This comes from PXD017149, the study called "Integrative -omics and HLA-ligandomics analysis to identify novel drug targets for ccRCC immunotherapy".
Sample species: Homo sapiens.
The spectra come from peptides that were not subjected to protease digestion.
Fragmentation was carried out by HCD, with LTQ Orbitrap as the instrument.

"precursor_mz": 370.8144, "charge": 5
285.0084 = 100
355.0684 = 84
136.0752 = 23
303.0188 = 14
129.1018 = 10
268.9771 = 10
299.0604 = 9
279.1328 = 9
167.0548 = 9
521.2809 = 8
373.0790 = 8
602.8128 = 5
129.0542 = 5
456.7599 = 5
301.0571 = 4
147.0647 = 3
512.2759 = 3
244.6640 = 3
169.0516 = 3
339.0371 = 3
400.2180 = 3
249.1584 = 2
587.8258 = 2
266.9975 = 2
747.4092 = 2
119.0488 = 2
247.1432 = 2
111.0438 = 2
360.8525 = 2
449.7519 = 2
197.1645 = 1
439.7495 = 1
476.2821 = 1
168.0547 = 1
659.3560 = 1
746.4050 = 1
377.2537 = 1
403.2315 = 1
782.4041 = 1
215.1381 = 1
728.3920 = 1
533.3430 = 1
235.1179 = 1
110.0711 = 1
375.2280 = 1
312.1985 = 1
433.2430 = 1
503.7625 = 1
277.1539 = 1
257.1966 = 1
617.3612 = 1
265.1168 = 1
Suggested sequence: LKKYLYEIARRHPY
Match confidence: confident, 99%
Chemical formula: C88H136N24O20
Calculated mass: 1849.0363 Da
Precursor error: -0.4 ppm
Intensity explained: 17%
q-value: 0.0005
Protein match: Albumin (ALB, P02768)
Position in protein: 159-172
Observed mass: 1849.036 Da
Stretches of unproven order: L1-Y4, R10-H12, P13-Y14
Assignments:
285.0084 = 100 ?
355.0684 = 84 ?
136.0752 = 23 immonium Y
303.0188 = 14 ?
129.1018 = 10 ?
268.9771 = 10 ?
299.0604 = 9 ?
279.1328 = 9 y2
167.0548 = 9 ?
521.2809 = 8 y8²⁺
373.0790 = 8 ?
602.8128 = 5 y9²⁺
129.0542 = 5 ?
456.7599 = 5 y7²⁺
301.0571 = 4 ?
147.0647 = 3 ?
512.2759 = 3 y8-H2O²⁺
244.6640 = 3 ?
169.0516 = 3 ?
339.0371 = 3 ?
400.2180 = 3 y6²⁺
249.1584 = 2 ?
587.8258 = 2 ?
266.9975 = 2 ?
747.4092 = 2 ?
119.0488 = 2 ?
247.1432 = 2 ?
111.0438 = 2 ?
360.8525 = 2 ?
449.7519 = 2 ?
197.1645 = 1 ?
439.7495 = 1 ?
476.2821 = 1 ?
168.0547 = 1 ?
659.3560 = 1 y10²⁺
746.4050 = 1 ?
377.2537 = 1 ?
403.2315 = 1 ?
782.4041 = 1 y6-NH3
215.1381 = 1 ?
728.3920 = 1 y5
533.3430 = 1 b4
235.1179 = 1 ?
110.0711 = 1 immonium H
375.2280 = 1 ?
312.1985 = 1 ?
433.2430 = 1 ?
503.7625 = 1 ?
277.1539 = 1 ?
257.1966 = 1 ?
617.3612 = 1 ?
265.1168 = 1 ?